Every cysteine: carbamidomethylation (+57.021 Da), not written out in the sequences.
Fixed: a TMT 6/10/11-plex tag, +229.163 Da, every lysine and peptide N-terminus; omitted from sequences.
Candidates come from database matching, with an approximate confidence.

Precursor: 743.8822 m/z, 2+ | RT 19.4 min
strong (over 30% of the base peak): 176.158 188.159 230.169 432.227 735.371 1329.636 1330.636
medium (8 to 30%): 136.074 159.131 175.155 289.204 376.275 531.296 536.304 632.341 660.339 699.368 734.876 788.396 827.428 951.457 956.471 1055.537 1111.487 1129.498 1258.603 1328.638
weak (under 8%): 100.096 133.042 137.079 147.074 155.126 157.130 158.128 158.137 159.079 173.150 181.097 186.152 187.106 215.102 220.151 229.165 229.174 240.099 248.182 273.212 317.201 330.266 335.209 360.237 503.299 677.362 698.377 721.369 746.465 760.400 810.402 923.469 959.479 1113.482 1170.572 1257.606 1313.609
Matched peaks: immonium C(cam) = 133.04, immonium Y = 136.07, immonium Y iso1 = 137.08, int DV-CO = 187.11, int DV = 215.10, cleaved tag = 230.17, a1 = 289.20, b1 = 317.20, y1 = 376.28, b2 = 432.23, a3 = 503.30, b3 = 531.30, y2 = 536.30, a4 = 632.34, b4 = 660.34, y3 = 699.37, p-H2O^2 = 734.88, p-NH3^2 = 735.37, a5 = 760.40, b5 = 788.40, y4-NH3 = 810.40, y4 = 827.43, a6 = 923.47, b6 = 951.46, y5 = 956.47, y6 = 1055.54, b7 = 1111.49, y7 = 1170.57
Peptide call: SDVEQYCK
Match confidence: firm
Runners-up: nothing close
Precursor neutral mass: 1485.750 Da

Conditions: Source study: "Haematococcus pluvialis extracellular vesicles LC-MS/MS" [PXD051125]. Experimental condition: organism: Haematococcus pluvialis; material: extracellular vesicles from culture medium; treatment: high light (350 µmol/m2/s) and sodium acetate (45 mM) stress; extract: exosome protein extraction kit, tryptic peptides; method: TMT labelling, HPLC fractionation, LC-MS/MS. Digestion enzyme: trypsin.